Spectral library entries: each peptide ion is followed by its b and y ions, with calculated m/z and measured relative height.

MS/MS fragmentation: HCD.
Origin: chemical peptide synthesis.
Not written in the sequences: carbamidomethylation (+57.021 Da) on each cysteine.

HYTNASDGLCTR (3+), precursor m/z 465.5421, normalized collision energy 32
#1 [175.119,35.4] (y1)
#2 [218.602,5.0] (y3++)
#3 [275.144,2.8] (y4++)
#4 [276.167,12.9] (y2)
#5 [301.130,45.6] (b2)
#6 [402.177,9.2] (b3)
#7 [404.685,2.6] (y7++)
#8 [436.197,100.0] (y3)
#9 [440.203,14.3] (y8++)
#10 [516.220,55.8] (b4)
#11 [549.281,19.0] (y4)
#12 [587.257,41.6] (b5)
#13 [606.303,68.3] (y5)
#14 [674.289,3.2] (b6)
#15 [721.330,56.2] (y6)
#16 [789.316,3.8] (b7)
#17 [808.362,18.2] (y7)
#18 [846.338,9.3] (b8)

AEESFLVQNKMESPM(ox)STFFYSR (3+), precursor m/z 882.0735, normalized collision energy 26
#1 [175.119,14.1] (y1)
#2 [201.087,36.2] (b2)
#3 [330.130,21.3] (b3)
#4 [425.214,15.3] (y3)
#5 [572.283,16.3] (y4)
#6 [576.263,100.0] (y9++)
#7 [619.779,17.2] (y10++)
#8 [677.314,18.9] (b6)
#9 [719.351,23.6] (y5)
#10 [776.383,14.0] (b7)
#11 [813.868,15.1] (y13++)
#12 [820.399,20.0] (y6)
#13 [870.890,26.0] (y14++)
#14 [907.431,37.3] (y7)
#15 [934.919,27.6] (y15++)
#16 [984.453,46.8] (y16++)
#17 [1040.995,45.8] (y17++)
#18 [1054.466,12.7] (y8)
#19 [1114.529,24.3] (y18++)
#20 [1151.519,31.8] (y9)
#21 [1158.045,15.7] (y19++)
#22 [1238.551,21.1] (y10)
#23 [1367.594,11.9] (y11)
#24 [1493.694,24.0] (b13)
#25 [1498.634,10.2] (y12)

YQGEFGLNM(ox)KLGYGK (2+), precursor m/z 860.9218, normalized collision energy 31
#1 [147.113,10.8] (y1)
#2 [204.134,39.9] (y2)
#3 [292.129,100.0] (b2)
#4 [349.151,25.1] (b3)
#5 [367.198,11.6] (y3)
#6 [424.219,32.8] (y4)
#7 [478.193,23.4] (b4)
#8 [537.303,27.2] (y5)
#9 [622.329,7.4] (y11++)
#10 [665.398,12.1] (y6)
#11 [715.361,31.2] (y13++)
#12 [779.390,13.3] (y14++)
#13 [812.433,10.4] (y7)
#14 [926.476,24.4] (y8)
#15 [1096.582,42.5] (y10)
#16 [1243.650,29.3] (y11)

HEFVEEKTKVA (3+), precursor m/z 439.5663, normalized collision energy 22
#1 [189.123,15.5] (y2)
#2 [267.109,24.8] (b2)
#3 [273.684,10.3] (y5++)
#4 [321.648,11.4] (b5++)
#5 [338.205,100.0] (y6++)
#6 [402.727,7.5] (y7++)
#7 [414.177,19.3] (b3)
#8 [418.266,27.3] (y4)
#9 [513.246,30.5] (b4)
#10 [525.795,22.3] (y9++)
#11 [546.361,15.9] (y5)
#12 [564.788,59.3] (b9++)
#13 [590.316,49.0] (y10++)
#14 [614.322,55.6] (b10++)
#15 [642.288,87.1] (b5)
#16 [675.404,9.0] (y6)
#17 [771.331,22.5] (b6)

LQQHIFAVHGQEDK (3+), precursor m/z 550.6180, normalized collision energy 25
#1 [147.113,21.9] (y1)
#2 [242.150,60.2] (b2)
#3 [262.140,38.6] (y2)
#4 [357.164,43.6] (y6++)
#5 [370.208,11.2] (b3)
#6 [384.214,2.5] (b6++)
#7 [406.698,8.2] (y7++)
#8 [419.732,6.1] (b7++)
#9 [442.217,7.6] (y8++)
#10 [515.751,18.6] (y9++)
#11 [537.796,22.5] (b9++)
#12 [566.307,3.1] (b10++)
#13 [572.293,20.3] (y10++)
#14 [576.262,44.7] (y5)
#15 [620.352,12.4] (b5)
#16 [640.823,61.4] (y11++)
#17 [694.857,58.5] (b12++)
#18 [704.852,100.0] (y12++)
#19 [713.321,34.9] (y6)
#20 [752.371,38.8] (b13++)
#21 [767.420,5.0] (b6)
#22 [768.881,13.5] (y13++)
#23 [812.390,6.5] (y7)
#24 [838.457,15.8] (b7)
#25 [883.427,6.3] (y8)
#26 [937.525,21.2] (b8)
#27 [1030.495,10.6] (y9)
#28 [1143.579,4.3] (y10)

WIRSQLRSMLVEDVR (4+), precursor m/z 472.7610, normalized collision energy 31
#1 [175.119,16.1] (y1)
#2 [195.111,0.4] (y3++)
#3 [259.632,0.5] (y4++)
#4 [274.187,100.0] (y2)
#5 [309.166,2.2] (y5++)
#6 [343.198,0.9] (b8+++)
#7 [386.878,2.7] (b9+++)
#8 [389.214,22.3] (y3)
#9 [456.272,0.5] (b3)
#10 [470.777,1.9] (b7++)
#11 [478.257,0.4] (y12+++)
#12 [514.293,7.1] (b8++)
#13 [518.257,48.0] (y4)
#14 [530.291,4.1] (y13+++)
#15 [552.795,0.3] (y9++)
#16 [567.986,27.3] (y14+++)
#17 [579.814,42.0] (b9++)
#18 [609.337,1.0] (y10++)
#19 [617.325,15.5] (y5)
#20 [636.356,73.8] (b10++)
#21 [671.362,0.4] (b5)
#22 [685.890,13.2] (b11++)
#23 [716.882,0.6] (y12++)
#24 [730.409,1.1] (y6)
#25 [750.411,1.0] (b12++)
#26 [807.925,0.6] (b13++)

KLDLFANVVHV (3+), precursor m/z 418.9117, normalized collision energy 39
#1 [118.086,1.6] (y1)
#2 [227.145,0.9] (y4++)
#3 [242.186,4.1] (b2)
#4 [255.145,100.0] (y2)
#5 [354.214,23.6] (y3)
#6 [357.213,18.6] (b3)
#7 [453.282,8.2] (y4)
#8 [470.297,24.0] (b4)
#9 [567.325,5.5] (y5)
#10 [617.366,7.7] (b5)
#11 [638.362,3.1] (y6)
#12 [688.403,2.0] (b6)
#13 [785.430,0.8] (y7)

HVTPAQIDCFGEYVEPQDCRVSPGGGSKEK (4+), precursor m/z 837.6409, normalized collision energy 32
#1 [147.113,15.6] (y1)
#2 [237.135,6.7] (b2)
#3 [317.669,10.9] (b6++)
#4 [338.182,16.1] (b3)
#5 [374.211,11.2] (b7++)
#6 [431.725,8.0] (b8++)
#7 [506.272,17.5] (b5)
#8 [534.595,12.3] (y15+++)
#9 [631.320,11.3] (y12++)
#10 [634.331,44.3] (b6)
#11 [688.833,6.8] (y13++)
#12 [747.415,12.2] (b7)
#13 [752.862,5.5] (y14++)
#14 [759.400,13.7] (y8)
#15 [801.389,100.0] (y15++)
#16 [862.442,19.0] (b8)
#17 [865.910,42.8] (y16++)
#18 [915.444,44.7] (y17++)
#19 [996.976,40.6] (y18++)
#20 [1022.472,17.7] (b9)
#21 [1061.497,15.4] (y19++)
#22 [1090.008,29.1] (y20++)
#23 [1163.542,12.5] (y21++)
#24 [1169.541,9.3] (b10)
#25 [1226.562,6.2] (b11)
#26 [1243.557,6.3] (y22++)
#27 [1261.632,9.4] (y12)
#28 [1301.071,10.6] (y23++)
#29 [1355.605,14.5] (b12)

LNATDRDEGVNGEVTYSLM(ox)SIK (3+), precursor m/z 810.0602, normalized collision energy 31
#1 [147.113,21.8] (y1)
#2 [228.134,34.4] (b2)
#3 [299.171,8.9] (b3)
#4 [429.225,10.2] (y7++)
#5 [494.264,16.2] (y4)
#6 [536.257,9.0] (b10++)
#7 [607.348,17.3] (y5)
#8 [621.789,22.5] (b12++)
#9 [686.310,19.0] (b13++)
#10 [694.380,48.4] (y6)
#11 [786.368,21.3] (b15++)
#12 [786.374,21.3] (b7)
#13 [857.444,49.1] (y7)
#14 [915.417,16.9] (b8)
#15 [958.491,100.0] (y8)
#16 [972.438,31.4] (b9)
#17 [1057.560,40.6] (y9)
#18 [1071.506,56.5] (b10)
#19 [1101.023,20.0] (y20++)
#20 [1185.549,12.0] (b11)
#21 [1242.571,13.1] (b12)
#22 [1243.624,16.4] (y11)
#23 [1371.614,30.0] (b13)

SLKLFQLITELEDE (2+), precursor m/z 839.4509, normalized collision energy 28
#1 [148.060,60.3] (y1)
#2 [201.123,18.6] (b2)
#3 [263.087,100.0] (y2)
#4 [329.218,11.3] (b3)
#5 [392.130,28.3] (y3)
#6 [442.302,21.1] (b4)
#7 [505.214,41.7] (y4)
#8 [589.371,28.2] (b5)
#9 [717.429,26.0] (b6)
#10 [735.304,23.0] (y6)
#11 [765.924,15.4] (b13++)
#12 [943.598,76.7] (b8)
#13 [1173.688,63.4] (b10)
#14 [1286.772,28.1] (b11)
#15 [1415.814,16.4] (b12)

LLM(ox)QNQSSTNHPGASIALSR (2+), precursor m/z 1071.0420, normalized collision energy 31
#1 [175.119,7.3] (y1)
#2 [262.151,9.0] (y2)
#3 [374.211,4.0] (b3)
#4 [375.235,4.6] (y3)
#5 [446.272,13.0] (y4)
#6 [559.356,1.9] (y5)
#7 [616.312,2.2] (b5)
#8 [646.388,10.7] (y6)
#9 [774.447,4.7] (y8)
#10 [820.411,2.2] (y16++)
#11 [871.500,100.0] (y9)
#12 [884.440,5.9] (y17++)
#13 [957.958,9.7] (y18++)
#14 [1008.559,16.3] (y10)
#15 [1122.601,6.5] (y11)
#16 [1223.649,5.1] (y12)
#17 [1270.584,14.2] (b11)
#18 [1310.681,8.9] (y13)
#19 [1397.713,9.3] (y14)